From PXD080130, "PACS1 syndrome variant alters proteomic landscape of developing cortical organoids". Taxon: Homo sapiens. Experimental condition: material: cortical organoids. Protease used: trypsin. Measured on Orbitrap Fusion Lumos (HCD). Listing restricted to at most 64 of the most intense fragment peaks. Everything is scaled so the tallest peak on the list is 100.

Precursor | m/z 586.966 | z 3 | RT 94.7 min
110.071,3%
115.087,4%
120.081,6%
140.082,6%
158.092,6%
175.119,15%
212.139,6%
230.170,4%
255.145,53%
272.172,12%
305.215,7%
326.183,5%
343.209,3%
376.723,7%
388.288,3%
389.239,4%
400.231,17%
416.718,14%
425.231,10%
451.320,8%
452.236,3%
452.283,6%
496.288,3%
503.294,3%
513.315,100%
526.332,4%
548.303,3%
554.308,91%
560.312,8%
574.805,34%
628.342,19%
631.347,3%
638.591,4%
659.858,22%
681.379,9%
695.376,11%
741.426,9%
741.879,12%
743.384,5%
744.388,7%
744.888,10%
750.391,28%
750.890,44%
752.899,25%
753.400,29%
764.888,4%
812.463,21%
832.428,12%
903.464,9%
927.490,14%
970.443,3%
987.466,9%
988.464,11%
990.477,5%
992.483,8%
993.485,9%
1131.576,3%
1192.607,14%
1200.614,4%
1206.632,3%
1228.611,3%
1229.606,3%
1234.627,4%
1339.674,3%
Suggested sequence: [TMTpro]-FGS[Phospho]RDALDLGAPR (prob. 0.99)
Formula: C67[13C]7H121N20[15N]2O25P; Protein match: Cadherin EGF LAG seven-pass G-type receptor 3 (CELSR3, Q9NYQ7); Location: 3138-3150; Species: Homo sapiens; Precursor neutral mass: 1757.876 Da; Stretches of unproven order: G2-R4
Peak identities:
120.081 → F immonium
158.092 → y1-17
175.119 → y1
255.145 → y2-17
272.172 → y2
305.215 → tag ion
326.183 → y3-17
343.209 → y3
400.231 → y4
425.231 → b5-98(2+)
452.283 → b1
496.288 → y5-17
513.315 → y5
554.308 → p-98(3+)
574.805 → b8-98(2+)
628.342 → y6
631.347 → b9-98(2+)
659.858 → b10-98(2+)
695.376 → b11-98(2+)
741.426 → y7
812.463 → y8
927.490 → y9